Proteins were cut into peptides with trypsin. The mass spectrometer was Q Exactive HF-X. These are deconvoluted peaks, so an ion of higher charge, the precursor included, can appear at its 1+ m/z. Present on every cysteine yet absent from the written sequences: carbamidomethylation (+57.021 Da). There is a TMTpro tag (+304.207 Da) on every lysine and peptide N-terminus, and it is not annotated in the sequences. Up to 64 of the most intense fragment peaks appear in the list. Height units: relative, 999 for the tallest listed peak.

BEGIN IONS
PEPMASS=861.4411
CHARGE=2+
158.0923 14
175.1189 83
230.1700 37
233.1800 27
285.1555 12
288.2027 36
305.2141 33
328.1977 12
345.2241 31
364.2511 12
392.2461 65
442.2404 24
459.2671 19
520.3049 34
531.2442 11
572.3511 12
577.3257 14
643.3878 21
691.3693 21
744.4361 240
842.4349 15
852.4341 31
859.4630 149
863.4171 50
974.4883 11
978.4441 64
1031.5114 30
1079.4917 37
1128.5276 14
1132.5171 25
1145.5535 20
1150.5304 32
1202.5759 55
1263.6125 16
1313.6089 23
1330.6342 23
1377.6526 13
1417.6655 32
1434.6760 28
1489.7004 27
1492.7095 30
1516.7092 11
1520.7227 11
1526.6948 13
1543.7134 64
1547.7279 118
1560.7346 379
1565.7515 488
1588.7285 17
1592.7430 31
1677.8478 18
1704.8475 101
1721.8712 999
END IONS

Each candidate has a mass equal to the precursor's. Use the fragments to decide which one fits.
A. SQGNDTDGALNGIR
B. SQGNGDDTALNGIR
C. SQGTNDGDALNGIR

Chosen: B (SQGNGDDTALNGIR). How many b and y ions match? 19 for A, 24 for B and 17 for C.

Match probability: 0.99
Matched peaks:
158.09 → y1-NH3
175.12 → y1
285.16 → int. LNG
288.20 → y2
305.21 → intact tag
328.20 → y3-NH3
345.22 → y3
364.25 → a1
392.25 → b1
442.24 → y4-NH3
459.27 → y4
520.30 → b2
572.35 → y5
577.33 → b3
643.39 → y6
691.37 → b4
744.44 → y7
842.43 → y8-NH3
852.43 → parent-H2O^2
859.46 → y8
863.42 → b6
974.49 → y9
978.44 → b7
1031.51 → y10
1079.49 → b8
1128.53 → y11-NH3
1132.52 → b9-H2O
1145.55 → y11
1150.53 → b9
1202.58 → y12
1263.61 → b10
1313.61 → y13-NH3
1330.63 → y13
1377.65 → b11
1434.68 → b12
1721.87 → parent